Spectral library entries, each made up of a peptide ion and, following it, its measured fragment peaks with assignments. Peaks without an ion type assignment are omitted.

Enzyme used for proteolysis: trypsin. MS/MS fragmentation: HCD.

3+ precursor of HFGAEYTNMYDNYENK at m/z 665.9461
* 216.098;264 internal-TN
* 230.077;234 internal-DN
* 244.094;188 internal-EN
* 244.129;157 y2-NH3
* 257.141;269 a2
* 261.156;764 y2
* 265.118;235 internal-YT
* 285.135;494 b2
* 372.186;260 y3-H2O
* 390.198;302 y3
* 393.142;216 internal-YDN
* 394.668;314 b7-H2O^2
* 413.194;274 b4
* 514.240;150 a5
* 542.233;999 b5
* 553.265;265 y4
* 677.307;229 a6
* 705.299;801 b6
* 765.303;242 y6-NH3
* 782.339;897 y6
* 788.339;492 b7-H2O
* 806.352;236 b7
* 902.373;198 b8-H2O
* 920.394;821 b8
* 945.396;864 y7
* 946.402;888 y7 isotope
* 1051.429;222 b9
* 1076.437;267 y8
Confidence in the match: firm, 99%

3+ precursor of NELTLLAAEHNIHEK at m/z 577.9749
* 187.145;568 internal-LT-CO
* 197.129;267 internal-LT-H2O
* 199.182;196 internal-LL-CO
* 215.139;547 internal-LT
* 216.099;999 a2
* 226.083;500 b2-H2O
* 227.177;154 internal-LL
* 244.094;990 b2
* 251.151;170 internal-IH
* 258.145;267 y2-H2O
* 276.158;227 y2
* 310.213;402 internal-LTL-H2O
* 328.225;269 internal-LTL
* 357.177;201 b3
* 389.204;209 y6^2
* 413.218;341 y3
* 489.244;186 y8^2
* 524.765;455 y9^2
* 581.308;753 y10^2
* 637.847;461 y11^2
* 640.342;190 y5
* 688.373;609 y12^2
* 744.922;363 y13^2
* 777.406;372 y6
* 906.457;302 y7
* 977.480;518 y8
* 1048.520;815 y9
* 1161.613;365 y10
* 1274.703;118 y11
Confidence in the match: firm, 99%